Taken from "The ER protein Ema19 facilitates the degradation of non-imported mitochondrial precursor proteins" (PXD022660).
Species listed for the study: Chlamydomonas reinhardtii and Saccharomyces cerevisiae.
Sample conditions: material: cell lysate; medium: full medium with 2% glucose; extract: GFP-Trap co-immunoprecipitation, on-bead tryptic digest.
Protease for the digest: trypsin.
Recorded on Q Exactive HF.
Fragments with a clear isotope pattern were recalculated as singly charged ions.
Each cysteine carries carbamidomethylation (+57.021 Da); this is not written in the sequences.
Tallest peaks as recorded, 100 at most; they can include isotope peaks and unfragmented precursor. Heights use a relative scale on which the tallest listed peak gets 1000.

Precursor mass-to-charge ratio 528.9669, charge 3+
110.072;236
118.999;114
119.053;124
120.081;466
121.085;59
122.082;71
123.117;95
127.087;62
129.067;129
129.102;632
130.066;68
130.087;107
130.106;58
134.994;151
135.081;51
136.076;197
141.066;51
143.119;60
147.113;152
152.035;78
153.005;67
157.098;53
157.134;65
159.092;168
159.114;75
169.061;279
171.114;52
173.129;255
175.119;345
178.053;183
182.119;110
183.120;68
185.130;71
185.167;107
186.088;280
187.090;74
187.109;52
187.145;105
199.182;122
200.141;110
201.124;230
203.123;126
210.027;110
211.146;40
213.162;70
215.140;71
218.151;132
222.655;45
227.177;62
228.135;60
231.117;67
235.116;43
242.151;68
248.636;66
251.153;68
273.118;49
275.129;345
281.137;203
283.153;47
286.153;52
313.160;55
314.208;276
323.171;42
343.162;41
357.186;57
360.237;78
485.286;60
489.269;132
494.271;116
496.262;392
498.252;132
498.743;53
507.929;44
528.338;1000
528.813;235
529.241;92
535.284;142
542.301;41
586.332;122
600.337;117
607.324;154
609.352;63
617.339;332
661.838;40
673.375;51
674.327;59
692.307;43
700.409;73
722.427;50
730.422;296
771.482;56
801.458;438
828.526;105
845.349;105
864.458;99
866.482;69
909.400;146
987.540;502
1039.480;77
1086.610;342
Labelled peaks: 147.113 [y1 +K], 360.237 [y3 +GR], 617.339 [y5 +QE], 730.422 [y6 +I], 801.458 [y7 +A], 987.540 [y8 +W], 494.271 [y8 2+], 1086.610 [y9 +V], 700.409 [y12 2+ +SLI], 186.088 [b2 +GQ], 273.118 [b3 +S], 129.102 [y1-H2O], 130.087 [y1-NH3], 169.061 [b2-NH3], 314.208 [int. SLI], 159.092 [imm W], 130.106 [y1-H2O isotope], 187.090 [b2 isotope]
Hits:
  GQSLIVWAIQEGRK [secure, 99%]
Modifications: none; Chemical formula: C71H117N21O20; Calculated mass: 1583.8784 Da; Precursor error: +0.3 ppm; Matched intensity: 31%; Bond coverage: 9 of 13; Protein: Glutamate synthase [NADH] (GLT1, Q12680); Neutral mass: 1583.879 Da; Residues the ladder does not order: G1-Q2, Q10-E11, G12-R13